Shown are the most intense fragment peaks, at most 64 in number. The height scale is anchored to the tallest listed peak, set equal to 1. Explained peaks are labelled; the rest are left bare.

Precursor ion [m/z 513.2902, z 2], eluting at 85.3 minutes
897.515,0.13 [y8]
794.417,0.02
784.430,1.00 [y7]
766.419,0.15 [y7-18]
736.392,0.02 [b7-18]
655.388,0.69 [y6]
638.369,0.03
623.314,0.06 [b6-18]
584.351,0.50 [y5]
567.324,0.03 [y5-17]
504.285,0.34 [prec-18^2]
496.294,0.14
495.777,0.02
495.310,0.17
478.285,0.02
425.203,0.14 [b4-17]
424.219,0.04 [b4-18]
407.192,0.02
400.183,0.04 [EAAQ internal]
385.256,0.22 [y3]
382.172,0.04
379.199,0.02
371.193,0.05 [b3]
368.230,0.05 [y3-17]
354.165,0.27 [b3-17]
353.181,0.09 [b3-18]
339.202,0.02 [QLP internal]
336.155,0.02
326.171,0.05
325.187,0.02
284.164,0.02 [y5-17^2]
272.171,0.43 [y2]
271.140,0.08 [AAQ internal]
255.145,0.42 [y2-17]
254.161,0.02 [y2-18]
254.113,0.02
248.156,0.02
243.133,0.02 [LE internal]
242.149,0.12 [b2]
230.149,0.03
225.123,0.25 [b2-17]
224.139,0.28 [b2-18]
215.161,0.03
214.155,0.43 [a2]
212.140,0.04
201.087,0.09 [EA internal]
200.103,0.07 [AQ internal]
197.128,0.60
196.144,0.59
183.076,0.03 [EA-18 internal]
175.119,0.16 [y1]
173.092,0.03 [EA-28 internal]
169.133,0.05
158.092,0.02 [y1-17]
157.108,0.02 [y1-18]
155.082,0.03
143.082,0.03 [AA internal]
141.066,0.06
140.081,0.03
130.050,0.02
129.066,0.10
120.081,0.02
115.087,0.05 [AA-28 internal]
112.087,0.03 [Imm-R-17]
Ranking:
1) QLEAAQLPR (0.99)
Molecular formula: C44H76N14O14
Cleavages seen: 7 of 8
Measured neutral mass: 1024.566 Da
Residues whose order the peaks leave open: A5-Q6

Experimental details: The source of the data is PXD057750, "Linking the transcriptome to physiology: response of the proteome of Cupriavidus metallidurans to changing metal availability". Organism of origin: Cupriavidus metallidurans CH34. The peptides come from proteins digested with trypsin. Instrument = Orbitrap Exploris 480; fragmentation = HCD.